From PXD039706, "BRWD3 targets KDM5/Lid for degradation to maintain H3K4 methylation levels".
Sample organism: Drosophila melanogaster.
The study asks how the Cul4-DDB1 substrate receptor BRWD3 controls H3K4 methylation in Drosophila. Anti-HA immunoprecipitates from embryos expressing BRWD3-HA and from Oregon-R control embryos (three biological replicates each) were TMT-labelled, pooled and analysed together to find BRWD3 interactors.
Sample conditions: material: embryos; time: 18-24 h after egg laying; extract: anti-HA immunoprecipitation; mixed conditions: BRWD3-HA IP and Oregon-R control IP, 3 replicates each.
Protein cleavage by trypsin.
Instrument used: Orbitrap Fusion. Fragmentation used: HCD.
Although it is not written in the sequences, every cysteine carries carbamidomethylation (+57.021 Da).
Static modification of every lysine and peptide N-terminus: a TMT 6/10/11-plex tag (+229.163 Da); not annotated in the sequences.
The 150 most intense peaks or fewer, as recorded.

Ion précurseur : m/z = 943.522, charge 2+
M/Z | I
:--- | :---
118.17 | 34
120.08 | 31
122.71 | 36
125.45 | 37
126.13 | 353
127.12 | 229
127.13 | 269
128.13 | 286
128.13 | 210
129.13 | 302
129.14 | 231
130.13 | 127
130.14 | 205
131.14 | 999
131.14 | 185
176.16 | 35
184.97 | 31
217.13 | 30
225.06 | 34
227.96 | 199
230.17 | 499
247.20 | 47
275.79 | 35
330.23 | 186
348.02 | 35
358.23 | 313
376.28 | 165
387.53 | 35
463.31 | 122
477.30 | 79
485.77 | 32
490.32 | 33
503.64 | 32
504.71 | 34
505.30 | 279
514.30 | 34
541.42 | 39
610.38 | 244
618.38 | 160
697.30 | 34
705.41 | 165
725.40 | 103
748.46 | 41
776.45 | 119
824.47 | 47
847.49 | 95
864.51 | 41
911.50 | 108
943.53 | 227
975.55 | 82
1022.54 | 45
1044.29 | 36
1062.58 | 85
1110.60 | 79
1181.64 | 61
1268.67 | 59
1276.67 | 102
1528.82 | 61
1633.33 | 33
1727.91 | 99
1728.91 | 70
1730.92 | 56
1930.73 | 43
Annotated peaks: 120.08 = imm. F, 126.13 = reporter, 127.12 = reporter, 127.13 = reporter, 128.13 = reporter, 128.13 = reporter, 129.13 = reporter, 129.14 = reporter, 130.13 = reporter, 130.14 = reporter, 131.14 = reporter, 131.14 = reporter, 230.17 = intact tag, 330.23 = a1, 358.23 = b1, 376.28 = y1, 463.31 = y2, 477.30 = a2, 505.30 = b2, 610.38 = y3, 618.38 = b3, 705.41 = b4, 725.40 = y4, 748.46 = a5, 776.45 = b5, 824.47 = y5, 847.49 = b6, 911.50 = y6, 943.53 = precursor++, 975.55 = b7, 1022.54 = y7-NH3, 1062.58 = b8, 1110.60 = y8, 1181.64 = y9, 1268.67 = y10, 1276.67 = b10, 1528.82 = y12
Candidate sequences:
#1 QFLSAAQSVDFSK: 0.99
Molecular formula: C80[13C]8H138N18[15N]2O25
Theoretical neutral mass: 1885.0351 Da
Matched intensity: 85%
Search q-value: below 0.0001
Source protein: Serpin 4 (Spn42Da, Q7K8Y5)
Taxon: Drosophila melanogaster
Order taken from the database: none